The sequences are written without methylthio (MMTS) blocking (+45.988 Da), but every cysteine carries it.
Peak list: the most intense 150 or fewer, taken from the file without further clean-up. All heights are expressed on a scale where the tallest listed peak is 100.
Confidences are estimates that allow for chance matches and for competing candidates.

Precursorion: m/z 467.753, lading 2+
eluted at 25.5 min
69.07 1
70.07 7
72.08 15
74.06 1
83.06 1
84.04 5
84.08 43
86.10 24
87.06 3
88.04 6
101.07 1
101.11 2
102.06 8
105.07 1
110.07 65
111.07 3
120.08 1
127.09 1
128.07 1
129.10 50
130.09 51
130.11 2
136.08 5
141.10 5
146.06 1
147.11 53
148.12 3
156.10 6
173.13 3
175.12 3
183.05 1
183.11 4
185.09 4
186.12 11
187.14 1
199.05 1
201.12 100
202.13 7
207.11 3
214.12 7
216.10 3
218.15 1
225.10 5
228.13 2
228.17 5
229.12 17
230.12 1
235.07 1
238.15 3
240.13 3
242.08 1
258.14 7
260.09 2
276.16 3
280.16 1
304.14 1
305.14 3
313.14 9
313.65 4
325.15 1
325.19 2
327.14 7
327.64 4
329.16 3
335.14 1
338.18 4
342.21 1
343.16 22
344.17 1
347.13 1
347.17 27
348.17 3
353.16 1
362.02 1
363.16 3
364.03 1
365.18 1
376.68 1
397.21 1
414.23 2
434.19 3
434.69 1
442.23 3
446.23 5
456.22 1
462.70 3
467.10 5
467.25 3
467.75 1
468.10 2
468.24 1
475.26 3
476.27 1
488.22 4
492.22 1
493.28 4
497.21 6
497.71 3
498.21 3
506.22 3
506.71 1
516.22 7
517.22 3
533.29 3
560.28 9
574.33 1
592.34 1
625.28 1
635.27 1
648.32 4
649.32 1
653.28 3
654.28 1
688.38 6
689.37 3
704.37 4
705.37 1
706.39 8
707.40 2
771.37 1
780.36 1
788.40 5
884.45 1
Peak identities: 147.11 = y1 +K, 365.18 = y2 +W(+31.99), 493.28 = y3 +K, 592.34 = y4 +V, 706.39 = y5 +N, 229.12 = b2 +DI, 343.16 = b3 +N, 442.23 = b4 +V, 129.10 = y1-H2O, 130.09 = y1-NH3, 347.17 = y2-H2O, 475.26 = y3-H2O, 325.15 = b3-H2O, 771.37 = b6-NH3, 88.04 = a1, 201.12 = a2, 414.23 = a4, 467.75 = precursor^2, 186.12 = internal-NV-CO, 214.12 = internal-NV, 228.13 = internal-IN, 228.17 = internal-VK, 342.21 = internal-NVK, 560.28 = internal-NVKW(+31.99), 72.08 = imm. V, 84.08 = imm. K-NH3, 86.10 = imm. L/I, 87.06 = imm. N, 101.11 = imm. K, 130.11 = y1-H2O 13C, 148.12 = y1 13C, 202.13 = a2 13C, 230.12 = b2 13C, 344.17 = b3 13C, 348.17 = y2-H2O 13C, 476.27 = y3-H2O 13C, 707.40 = y5 13C
Hits:
#1 DINVKW(+31.99)K - fairly high
Modified residues: dioxidation on W6
Backbone bonds with an ion: 5 of 6
Residues whose order the peaks leave open: D1-I2

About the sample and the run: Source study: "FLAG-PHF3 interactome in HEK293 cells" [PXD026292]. Sample species: Homo sapiens. Recorded for this sample: strain: HEK293T; material: cells (anti-FLAG immunoprecipitate); treatment: empty vector control; time: 48 h after transfection; extract: glycine eluate, trypsin digest. Enzyme: trypsin. Fragmentation by HCD; spectra measured on Q Exactive.